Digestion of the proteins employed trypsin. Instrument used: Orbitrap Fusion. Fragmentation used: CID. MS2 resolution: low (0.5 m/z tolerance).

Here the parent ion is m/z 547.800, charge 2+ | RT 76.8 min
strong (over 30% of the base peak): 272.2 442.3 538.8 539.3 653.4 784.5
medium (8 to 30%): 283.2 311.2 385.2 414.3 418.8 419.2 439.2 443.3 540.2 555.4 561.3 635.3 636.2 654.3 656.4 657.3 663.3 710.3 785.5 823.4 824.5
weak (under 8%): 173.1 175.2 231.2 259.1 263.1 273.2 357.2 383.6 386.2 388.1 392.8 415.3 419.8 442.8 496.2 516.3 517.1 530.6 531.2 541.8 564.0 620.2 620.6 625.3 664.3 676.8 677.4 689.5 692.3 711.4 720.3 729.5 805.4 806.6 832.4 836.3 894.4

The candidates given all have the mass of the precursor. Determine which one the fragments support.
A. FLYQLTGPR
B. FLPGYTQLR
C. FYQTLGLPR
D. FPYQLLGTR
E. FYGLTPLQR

The answer is C.

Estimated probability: 0.99
Fragment annotation:
y1: 175.2
y2: 272.2
y3: 385.2
y4: 442.3
y5: 555.4
y6: 656.4
y7: 784.5
y7++: 392.8
b2: 311.2
b3: 439.2
b5: 653.4
b6: 710.3
b7: 823.4
b5-H2O: 635.3
b6-H2O: 692.3
b7-H2O: 805.4
a2: 283.2
a5: 625.3
precursor-H2O++: 538.8
y3 iso1: 386.2
b5-H2O iso1: 636.2
b5 iso1: 654.3
y6 iso1: 657.3
y7 iso1: 785.5